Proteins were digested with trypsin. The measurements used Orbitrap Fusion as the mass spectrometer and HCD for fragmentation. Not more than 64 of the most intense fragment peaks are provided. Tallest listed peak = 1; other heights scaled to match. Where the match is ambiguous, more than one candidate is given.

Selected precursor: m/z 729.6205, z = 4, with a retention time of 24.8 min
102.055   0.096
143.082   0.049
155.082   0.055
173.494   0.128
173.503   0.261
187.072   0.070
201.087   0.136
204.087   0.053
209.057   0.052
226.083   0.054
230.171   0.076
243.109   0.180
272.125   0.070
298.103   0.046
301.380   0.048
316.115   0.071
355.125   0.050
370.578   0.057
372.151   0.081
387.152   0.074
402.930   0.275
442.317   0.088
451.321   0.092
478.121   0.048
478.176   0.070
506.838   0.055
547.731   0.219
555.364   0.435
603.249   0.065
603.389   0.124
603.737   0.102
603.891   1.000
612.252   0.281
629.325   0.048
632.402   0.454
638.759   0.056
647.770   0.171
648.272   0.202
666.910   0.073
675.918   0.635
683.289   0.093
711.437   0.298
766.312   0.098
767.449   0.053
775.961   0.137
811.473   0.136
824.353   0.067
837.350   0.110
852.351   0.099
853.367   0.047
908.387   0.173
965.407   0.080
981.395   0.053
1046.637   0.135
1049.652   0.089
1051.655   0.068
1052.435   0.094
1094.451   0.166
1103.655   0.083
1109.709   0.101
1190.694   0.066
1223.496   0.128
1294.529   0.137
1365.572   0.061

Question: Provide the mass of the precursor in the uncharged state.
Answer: Taking the proton mass 1.00728 off the m/z and then multiplying by 4 gives 2914.453 Da.

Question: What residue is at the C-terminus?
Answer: Lysine (K)

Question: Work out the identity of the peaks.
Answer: 102.055 is Imm-E, 143.082 is internal AA, 155.082 is internal GP, 187.072 is internal GE, 201.087 is internal EA, 226.083 is b2-NH3, 243.109 is b2, 272.125 is internal EAA, 298.103 is internal GEE-H2O, 316.115 is internal GEE, 355.125 is b3-NH3, 370.578 is y4 3+, 372.151 is b3, 387.152 is internal AGEE, 402.930 is y5 3+, 442.317 is y2 2+, 451.321 is y1, 506.838 is y3 2+, 547.731 is b11 2+, 555.364 is y4 2+, 603.249 is b12-H2O 2+, 603.737 is b12-NH3 2+, 603.891 is y5 2+, 612.252 is b12 2+, 632.402 is y6 2+, 638.759 is b13-H2O 2+, 647.770 is b13 2+, 648.272 is b13 2+ 13C, 666.910 is y7-H2O 2+, 675.918 is y7 2+, 683.289 is b14 2+, 711.437 is y8 2+, 766.312 is b7, 767.449 is y9-NH3 2+, 775.961 is y9 2+, 811.473 is y10 2+, 837.350 is b8, 908.387 is b9, 965.407 is b10, 1094.451 is b11, 1223.496 is b12, 1294.529 is b13, 1365.572 is b14

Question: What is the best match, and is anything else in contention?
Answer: NQEAGHEAAGEEAAEASGPPEK(tmtpro)K(tmtpro)
ID confidence: secure
Next best: -

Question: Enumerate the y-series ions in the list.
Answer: y1, y2, y3, y4, y5, y6, y7, y8, y9 and y10.

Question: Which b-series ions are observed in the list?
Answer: b2, b3, b7, b8, b9, b10, b11, b12, b13 and b14.

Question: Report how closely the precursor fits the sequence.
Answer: Calculated m/z: 729.6211; error: -0.9 ppm.

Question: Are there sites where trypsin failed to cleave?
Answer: Number missed: 1, directly after K22.